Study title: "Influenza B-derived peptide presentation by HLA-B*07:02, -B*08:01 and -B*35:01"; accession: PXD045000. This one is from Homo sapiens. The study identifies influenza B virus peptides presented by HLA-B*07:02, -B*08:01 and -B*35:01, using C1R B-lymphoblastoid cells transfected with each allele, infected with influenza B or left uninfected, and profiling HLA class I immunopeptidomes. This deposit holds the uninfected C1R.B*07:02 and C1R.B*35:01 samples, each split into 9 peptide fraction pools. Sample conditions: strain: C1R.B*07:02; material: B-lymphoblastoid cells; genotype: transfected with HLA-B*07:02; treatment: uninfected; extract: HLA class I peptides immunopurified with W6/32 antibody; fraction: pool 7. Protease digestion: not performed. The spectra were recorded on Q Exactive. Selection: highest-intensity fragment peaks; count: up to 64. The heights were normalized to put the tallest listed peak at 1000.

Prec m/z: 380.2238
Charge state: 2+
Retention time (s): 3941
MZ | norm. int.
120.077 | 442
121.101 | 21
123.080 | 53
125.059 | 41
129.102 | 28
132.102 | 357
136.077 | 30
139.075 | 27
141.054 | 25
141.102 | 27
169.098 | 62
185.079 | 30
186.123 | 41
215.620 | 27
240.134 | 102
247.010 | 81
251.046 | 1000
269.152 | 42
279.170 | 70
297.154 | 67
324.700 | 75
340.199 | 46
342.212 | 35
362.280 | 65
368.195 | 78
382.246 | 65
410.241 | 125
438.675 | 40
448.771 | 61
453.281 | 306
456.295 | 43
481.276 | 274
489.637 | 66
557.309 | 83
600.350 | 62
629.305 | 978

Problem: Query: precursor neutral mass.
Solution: Neutral mass: 758.433 Da; formula: (m/z − 1.00728) × 2.

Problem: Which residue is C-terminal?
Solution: Leucine or isoleucine, i.e. L/I.

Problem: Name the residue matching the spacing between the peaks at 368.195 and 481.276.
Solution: It works out to 113.081, which fits leucine or isoleucine (L/I) (residue mass 113.084).

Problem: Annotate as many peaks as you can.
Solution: y1 at 132.102, y2 at 279.170, b2 at 169.098, b3 at 240.134, b5 at 368.195, b6 at 481.276, a2 at 141.102, a5 at 340.199, a6 at 453.281

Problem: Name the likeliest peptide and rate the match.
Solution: APAAGLFL (confidence 90%)

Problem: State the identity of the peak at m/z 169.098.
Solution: The ion b2 gives the peak at m/z 169.098; it corresponds to the first 2 residues (AP), charge 1+.

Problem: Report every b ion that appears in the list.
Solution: b2, b3, b5 and b6.

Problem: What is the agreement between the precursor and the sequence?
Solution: Calc. m/z 380.2236, error +0.5 ppm.